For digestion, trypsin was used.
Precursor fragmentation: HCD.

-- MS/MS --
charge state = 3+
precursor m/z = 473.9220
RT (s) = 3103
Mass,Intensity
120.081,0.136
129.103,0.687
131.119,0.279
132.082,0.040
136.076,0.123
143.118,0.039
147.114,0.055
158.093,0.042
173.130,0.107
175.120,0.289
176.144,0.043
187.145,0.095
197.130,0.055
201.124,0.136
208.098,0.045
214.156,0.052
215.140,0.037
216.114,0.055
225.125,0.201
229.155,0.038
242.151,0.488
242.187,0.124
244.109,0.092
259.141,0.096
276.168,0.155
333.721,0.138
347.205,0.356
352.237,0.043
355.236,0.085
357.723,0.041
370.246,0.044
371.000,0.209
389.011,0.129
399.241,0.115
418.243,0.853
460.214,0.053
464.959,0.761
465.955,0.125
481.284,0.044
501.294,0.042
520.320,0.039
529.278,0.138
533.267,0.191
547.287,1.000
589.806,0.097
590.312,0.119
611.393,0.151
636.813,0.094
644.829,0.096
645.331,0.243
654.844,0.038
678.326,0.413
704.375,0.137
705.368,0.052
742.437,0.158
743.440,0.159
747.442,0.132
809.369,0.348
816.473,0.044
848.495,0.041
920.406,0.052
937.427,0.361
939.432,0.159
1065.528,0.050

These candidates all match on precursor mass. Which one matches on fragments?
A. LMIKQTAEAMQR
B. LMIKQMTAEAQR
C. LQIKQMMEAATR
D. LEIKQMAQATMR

LQIKQMMEAATR, candidate C. Number of matched b and y ions: 1 for A, 1 for B, 15 for C and 1 for D.

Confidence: 0.99
Peak identities:
m/z 158.093: y1-NH3
m/z 175.120: y1
m/z 214.156: a2
m/z 225.125: b2-NH3
m/z 242.151: b2
m/z 242.187: internal IK
m/z 259.141: y2-NH3
m/z 276.168: y2
m/z 347.205: y3
m/z 355.236: b3
m/z 370.246: internal QIK
m/z 418.243: y4
m/z 460.214: y8-H2O(2+)
m/z 529.278: y5-H2O
m/z 533.267: y9(2+)
m/z 547.287: y5
m/z 589.806: y10(2+)
m/z 590.312: y10(2+) isotope
m/z 611.393: b5
m/z 644.829: y11-H2O(2+)
m/z 645.331: y11-NH3(2+)
m/z 678.326: y6
m/z 742.437: b6
m/z 809.369: y7
m/z 920.406: y8-NH3
m/z 937.427: y8
m/z 1065.528: y9